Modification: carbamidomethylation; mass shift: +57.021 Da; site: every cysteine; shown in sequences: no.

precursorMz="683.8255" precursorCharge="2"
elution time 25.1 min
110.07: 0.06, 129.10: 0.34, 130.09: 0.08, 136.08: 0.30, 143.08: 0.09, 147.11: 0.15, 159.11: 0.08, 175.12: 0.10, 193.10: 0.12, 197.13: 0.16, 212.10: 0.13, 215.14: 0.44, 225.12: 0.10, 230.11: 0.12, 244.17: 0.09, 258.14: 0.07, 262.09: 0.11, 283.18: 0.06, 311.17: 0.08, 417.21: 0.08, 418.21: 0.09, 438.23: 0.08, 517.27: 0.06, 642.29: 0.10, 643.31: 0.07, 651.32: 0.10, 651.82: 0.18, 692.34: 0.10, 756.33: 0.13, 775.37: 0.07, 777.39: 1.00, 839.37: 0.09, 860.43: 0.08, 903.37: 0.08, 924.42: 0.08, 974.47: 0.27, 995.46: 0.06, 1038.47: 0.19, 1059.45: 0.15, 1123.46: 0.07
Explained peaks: 136.08 = imm. Y, 143.08 = b2+, 175.12 = y1+, 212.10 = b3-H2O+, 230.11 = b3+, 258.14 = int(ASV), 311.17 = b4-H2O+, 418.21 = y3+, 517.27 = y4+, 651.82 = prec-CH4SO++, 777.39 = y6+, 860.43 = y7-CH4SO+, 924.42 = y7+, 974.47 = y8-CH4SO+, 1038.47 = y8+
Best hit: AASVNM(ox)PYVNER
Probability: 0.99
PTMs: oxidation on M6
Mass error: +1.3 ppm
Source protein: Small ribosomal subunit protein uS2 (rpsB, A0A2G9IGJ8)
Location: 84-95
Neutral mass: 1365.636 Da
Probable second peptide in the scan: EIGYM(ox)NGM(ox)YQK (2+), giving 147.11 = y1+, 438.23 = y3+, 642.29 = y5+, 756.33 = y6+, 903.37 = y7+, 1123.46 = y9+

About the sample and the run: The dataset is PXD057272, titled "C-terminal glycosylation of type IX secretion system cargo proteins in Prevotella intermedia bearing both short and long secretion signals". The sample was obtained from Prevotella intermedia ATCC 25611 = DSM 20706. Conditions of this sample: strain: ATCC 25611; medium: brain-heart infusion and tryptic soy broth with hemin, vitamin K and cysteine; time: 24 h growth. Digestion enzyme: trypsin. Source instrument: Orbitrap Fusion Lumos.